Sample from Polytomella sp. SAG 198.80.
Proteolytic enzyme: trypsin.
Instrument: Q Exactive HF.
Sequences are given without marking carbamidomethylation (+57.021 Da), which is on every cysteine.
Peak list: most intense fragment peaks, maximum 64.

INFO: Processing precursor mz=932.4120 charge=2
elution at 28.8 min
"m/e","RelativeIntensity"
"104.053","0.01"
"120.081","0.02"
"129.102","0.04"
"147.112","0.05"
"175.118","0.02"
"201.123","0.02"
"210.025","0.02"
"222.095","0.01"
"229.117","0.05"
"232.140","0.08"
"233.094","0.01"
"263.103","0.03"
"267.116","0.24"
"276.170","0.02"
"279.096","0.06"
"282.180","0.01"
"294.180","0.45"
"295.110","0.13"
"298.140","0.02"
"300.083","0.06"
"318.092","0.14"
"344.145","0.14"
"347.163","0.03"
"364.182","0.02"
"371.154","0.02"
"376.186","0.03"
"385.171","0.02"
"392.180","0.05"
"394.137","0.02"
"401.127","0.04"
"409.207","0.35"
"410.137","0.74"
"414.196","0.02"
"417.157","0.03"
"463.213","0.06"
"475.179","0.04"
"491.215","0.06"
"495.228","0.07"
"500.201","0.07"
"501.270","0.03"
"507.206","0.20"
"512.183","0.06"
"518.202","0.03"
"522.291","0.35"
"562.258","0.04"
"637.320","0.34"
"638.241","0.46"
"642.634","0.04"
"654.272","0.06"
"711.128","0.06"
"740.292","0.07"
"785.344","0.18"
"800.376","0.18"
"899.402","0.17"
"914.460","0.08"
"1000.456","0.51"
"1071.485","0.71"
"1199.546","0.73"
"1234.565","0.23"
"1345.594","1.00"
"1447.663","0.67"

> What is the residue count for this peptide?
16 amino acid residues.

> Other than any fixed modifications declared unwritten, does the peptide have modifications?
No, none.

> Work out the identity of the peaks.
120.081 → imm. F
175.118 → y1
232.140 → y2
300.083 → b3-H2O
318.092 → b3
347.163 → y3
417.157 → b4
500.201 → b5-H2O
518.202 → b5
785.344 → y6
899.402 → y7
1000.456 → y8
1071.485 → y9
1199.546 → y10
1447.663 → y12

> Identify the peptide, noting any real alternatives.
DSDVTFQATNYQFDGR
Reliability: 99%
Competing matches: none found

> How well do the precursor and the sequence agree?
A theoretical m/z of 932.4108 puts the error at +1.2 ppm.

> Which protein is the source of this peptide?
1,4-alpha-glucan branching enzyme (PPAR00522_LOCUS14959, A0A7S0YKA0, Polytomella parva), residues 849 to 864 (not unique: other genes encoding it, 1).

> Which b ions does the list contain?
b3, b4 and b5.